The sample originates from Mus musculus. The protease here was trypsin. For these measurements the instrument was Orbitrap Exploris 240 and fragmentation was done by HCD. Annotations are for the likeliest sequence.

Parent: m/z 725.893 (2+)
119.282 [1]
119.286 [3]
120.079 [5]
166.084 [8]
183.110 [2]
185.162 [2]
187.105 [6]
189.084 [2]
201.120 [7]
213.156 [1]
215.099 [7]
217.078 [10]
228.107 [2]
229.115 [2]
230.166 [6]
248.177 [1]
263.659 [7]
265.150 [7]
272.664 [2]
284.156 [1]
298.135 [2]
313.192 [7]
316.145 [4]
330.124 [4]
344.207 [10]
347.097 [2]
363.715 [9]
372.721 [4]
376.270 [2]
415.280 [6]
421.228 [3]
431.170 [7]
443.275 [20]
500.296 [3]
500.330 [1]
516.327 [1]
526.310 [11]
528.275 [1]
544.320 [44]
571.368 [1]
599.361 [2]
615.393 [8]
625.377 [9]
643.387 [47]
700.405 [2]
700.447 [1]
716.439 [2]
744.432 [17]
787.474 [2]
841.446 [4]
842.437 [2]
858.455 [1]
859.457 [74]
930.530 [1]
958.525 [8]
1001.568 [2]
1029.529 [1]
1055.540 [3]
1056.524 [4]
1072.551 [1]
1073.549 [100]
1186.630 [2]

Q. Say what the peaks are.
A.
1073.549 → b8
859.457 → b6
643.387 → b4
544.320 → b3
443.275 → b2
744.432 → b5
526.310 → b3-18
344.207 → b1
217.078 → int. TD
625.377 → b4-18
958.525 → b7
615.393 → a4
166.084 → y1
431.170 → int. TDVD
215.099 → int. DV
201.120 → int. VT
265.150 → y2
187.105 → int. DV-28
415.280 → a2
230.166 → whole tag
120.079 → immonium F
1056.524 → b8-17
841.446 → b6-18
316.145 → int. VTD
330.124 → int. DVD
1055.540 → b8-18
185.162 → int. IV-28
229.115 → int. DI
1186.630 → b9
183.110 → int. VT-18
298.135 → int. VTD-18
842.437 → b6-17
189.084 → int. TD-28
716.439 → a5
516.327 → a3
213.156 → int. IV
930.530 → a7

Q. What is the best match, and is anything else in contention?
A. (+229.16)-NVTVTDVDIVF
Probability correct: 99%

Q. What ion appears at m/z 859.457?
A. m/z 859.457 corresponds to b6, i.e. the first 6 residues (NVTVTD), charge 1+.

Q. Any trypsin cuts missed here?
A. It has none.

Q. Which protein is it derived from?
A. Tubulin polymerization-promoting protein (Tppp, Q7TQD2), residues 89 to 99.

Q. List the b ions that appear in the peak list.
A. b1, b2, b3, b4, b5, b6, b7, b8 and b9.